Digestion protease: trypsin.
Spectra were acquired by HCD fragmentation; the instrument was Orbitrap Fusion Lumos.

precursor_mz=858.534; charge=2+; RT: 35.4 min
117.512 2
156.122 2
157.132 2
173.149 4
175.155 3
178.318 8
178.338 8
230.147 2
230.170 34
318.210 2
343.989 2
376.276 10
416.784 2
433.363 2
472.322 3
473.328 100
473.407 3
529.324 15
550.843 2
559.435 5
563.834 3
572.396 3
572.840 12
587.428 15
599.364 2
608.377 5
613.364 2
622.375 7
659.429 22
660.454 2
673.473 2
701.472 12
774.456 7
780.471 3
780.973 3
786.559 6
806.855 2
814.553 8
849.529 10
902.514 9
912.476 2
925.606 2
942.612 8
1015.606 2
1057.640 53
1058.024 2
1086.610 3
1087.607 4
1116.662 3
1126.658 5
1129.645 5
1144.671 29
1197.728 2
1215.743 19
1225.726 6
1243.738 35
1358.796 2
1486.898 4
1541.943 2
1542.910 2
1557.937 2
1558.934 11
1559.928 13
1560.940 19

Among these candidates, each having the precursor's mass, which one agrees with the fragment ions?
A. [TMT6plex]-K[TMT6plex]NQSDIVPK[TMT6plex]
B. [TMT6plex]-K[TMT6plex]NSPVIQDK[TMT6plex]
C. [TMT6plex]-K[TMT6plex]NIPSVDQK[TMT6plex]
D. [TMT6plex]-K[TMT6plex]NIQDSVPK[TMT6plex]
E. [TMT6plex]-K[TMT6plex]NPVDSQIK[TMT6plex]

D
Matched b and y fragment ions: 11 for A, 5 for B, 7 for C, 18 for D and 5 for E.

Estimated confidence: 0.99
Interpreted peaks:
* 230.170 = cleaved tag
* 376.276 = y1
* 473.328 = y2
* 529.324 = b5²⁺
* 559.435 = a1
* 563.834 = b6-H2O²⁺
* 572.396 = y3
* 572.840 = b6²⁺
* 587.428 = b1
* 613.364 = b7-H2O²⁺
* 622.375 = b7²⁺
* 659.429 = y4
* 673.473 = a2
* 701.472 = b2
* 774.456 = y5
* 786.559 = a3
* 814.553 = b3
* 849.529 = precursor-H2O²⁺
* 902.514 = y6
* 942.612 = b4
* 1015.606 = y7
* 1057.640 = b5
* 1126.658 = b6-H2O
* 1129.645 = y8
* 1144.671 = b6
* 1215.743 = a7
* 1225.726 = b7-H2O
* 1243.738 = b7